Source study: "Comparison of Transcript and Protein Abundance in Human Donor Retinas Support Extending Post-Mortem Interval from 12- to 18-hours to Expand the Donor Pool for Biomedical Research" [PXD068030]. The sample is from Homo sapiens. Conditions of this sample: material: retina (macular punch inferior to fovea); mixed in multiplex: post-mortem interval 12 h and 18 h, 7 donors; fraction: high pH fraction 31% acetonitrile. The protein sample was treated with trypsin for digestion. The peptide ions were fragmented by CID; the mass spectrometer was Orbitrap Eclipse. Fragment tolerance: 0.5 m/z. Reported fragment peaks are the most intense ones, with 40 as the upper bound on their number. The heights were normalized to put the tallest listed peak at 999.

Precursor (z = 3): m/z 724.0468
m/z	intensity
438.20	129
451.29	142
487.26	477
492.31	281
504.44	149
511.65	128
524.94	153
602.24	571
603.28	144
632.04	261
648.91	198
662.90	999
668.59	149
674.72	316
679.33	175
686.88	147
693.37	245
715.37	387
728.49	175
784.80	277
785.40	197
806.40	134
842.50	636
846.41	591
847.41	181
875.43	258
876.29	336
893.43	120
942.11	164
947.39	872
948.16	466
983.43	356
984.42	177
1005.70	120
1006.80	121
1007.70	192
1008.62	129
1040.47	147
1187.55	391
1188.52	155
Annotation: y5 487.26; y6 +N(+0.98) 602.24; y7 +L 715.37; y8 +M 846.41; y9 +H 983.43; y9++ 492.31; y16++ 876.29; b4 693.37; b5 +L 806.40; b6 +S 893.43; b7 +F 1040.47; b8 +F 1187.55; b9++ +H 662.90; b10++ +M 728.49; b11++ +L 784.80; b12++ +N(+0.98) 842.50; b15++ +GAA 942.11; b6-H2O 875.43; y6 isotope 603.28; y8 isotope 847.41; y9 isotope 984.42; b8 isotope 1188.52
Ranked matches:
#1 (+304.21)-DTTALSFFHMLN(+0.98)GAALR (prob. 0.99)
Modifications: a TMTpro tag on the N-terminus and deamidation on N12
Error: -1.3 ppm
Share of listed intensity explained: 64%
Bond coverage: 11 of 16
Source protein: Leucine-rich PPR motif-containing protein, mitochondrial (LRPPRC, P42704)
Position in protein: 783-799
Protein's organism: Homo sapiens
Observed mass: 2169.119 Da